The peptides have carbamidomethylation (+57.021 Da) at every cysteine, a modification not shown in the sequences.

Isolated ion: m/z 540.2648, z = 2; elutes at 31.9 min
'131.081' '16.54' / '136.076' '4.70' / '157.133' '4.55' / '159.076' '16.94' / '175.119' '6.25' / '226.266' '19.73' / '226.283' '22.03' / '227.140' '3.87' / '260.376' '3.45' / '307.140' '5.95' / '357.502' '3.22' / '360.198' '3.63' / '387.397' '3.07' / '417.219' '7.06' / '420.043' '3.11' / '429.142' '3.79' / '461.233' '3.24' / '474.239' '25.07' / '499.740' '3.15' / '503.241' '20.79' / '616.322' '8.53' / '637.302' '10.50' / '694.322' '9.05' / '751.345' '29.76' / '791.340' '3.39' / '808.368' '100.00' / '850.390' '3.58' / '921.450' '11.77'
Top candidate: SALGGGYGGGGAR (99%)
Modified residues: none; Molecular formula: C44H70N16O16; Theoretical neutral mass: 1078.5156 Da; Precursor error: -0.5 ppm; Bonds covered: 9 of 12; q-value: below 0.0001; From protein: Uncharacterized protein (CHLRE_11g467693v5, A0A2K3D7Q3); Location: 186-198; Protein's organism: Chlamydomonas reinhardtii; Neutral mass: 1078.515 Da
Ions assigned:
- a2, 131.081
- Imm-Y, 136.076
- b2, 159.076
- y1, 175.119
- y4, 360.198
- y5, 417.219
- y11 2+, 461.233
- y6, 474.239
- y7, 637.302
- y8, 694.322
- y9, 751.345
- y10-NH3, 791.340
- y10, 808.368
- y11, 921.450

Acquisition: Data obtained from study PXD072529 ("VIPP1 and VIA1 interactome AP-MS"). The study's record names Synechocystis sp. PCC 6803 and Chlamydomonas reinhardtii. Protease for the digest: trypsin. Ion dissociation was performed by HCD.